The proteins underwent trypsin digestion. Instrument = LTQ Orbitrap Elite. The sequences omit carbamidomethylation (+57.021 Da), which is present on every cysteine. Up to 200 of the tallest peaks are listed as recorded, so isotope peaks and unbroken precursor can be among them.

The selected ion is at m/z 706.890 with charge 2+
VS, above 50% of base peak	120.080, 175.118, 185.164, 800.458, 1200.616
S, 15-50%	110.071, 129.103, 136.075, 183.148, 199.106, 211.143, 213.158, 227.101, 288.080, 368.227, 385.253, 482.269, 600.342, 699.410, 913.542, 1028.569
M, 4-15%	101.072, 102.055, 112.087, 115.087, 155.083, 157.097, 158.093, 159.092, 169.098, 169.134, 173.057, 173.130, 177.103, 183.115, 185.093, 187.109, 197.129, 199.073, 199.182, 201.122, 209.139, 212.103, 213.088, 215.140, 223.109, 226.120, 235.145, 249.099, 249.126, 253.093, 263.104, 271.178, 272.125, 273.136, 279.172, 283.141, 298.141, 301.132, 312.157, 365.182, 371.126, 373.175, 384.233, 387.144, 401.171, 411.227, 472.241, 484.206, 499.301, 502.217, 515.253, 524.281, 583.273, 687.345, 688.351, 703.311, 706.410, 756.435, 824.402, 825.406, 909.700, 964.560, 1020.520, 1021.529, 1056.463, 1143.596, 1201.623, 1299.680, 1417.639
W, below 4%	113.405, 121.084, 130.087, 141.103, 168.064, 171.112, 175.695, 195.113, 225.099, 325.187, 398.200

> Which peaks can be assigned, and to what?
mz,ion
112.087,imm(R-NH3)
129.103,internal VG-CO
157.097,internal VG
158.093,y1-NH3
175.118,y1
183.148,internal PI-CO
185.164,a2
197.129,internal LT-H2O
201.122,internal TV
211.143,internal PI
212.103,internal NP
213.158,b2
215.140,internal LT
271.178,y2-NH3
272.125,internal VGD
288.080,internal GDD
325.187,internal NPI
368.227,y3-NH3
385.253,y3
482.269,y4-NH3
499.301,y4
600.342,y5
699.410,y6
800.458,y7
913.542,y8
1028.569,y9
1143.596,y10
1200.616,y11
1201.623,y11 13C
1299.680,y12

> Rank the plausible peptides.
IVGDDLTVTNPIR (prob. 99%)

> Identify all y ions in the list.
y1, y3, y4, y5, y6, y7, y8, y9, y10, y11 and y12.

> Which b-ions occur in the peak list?
b2.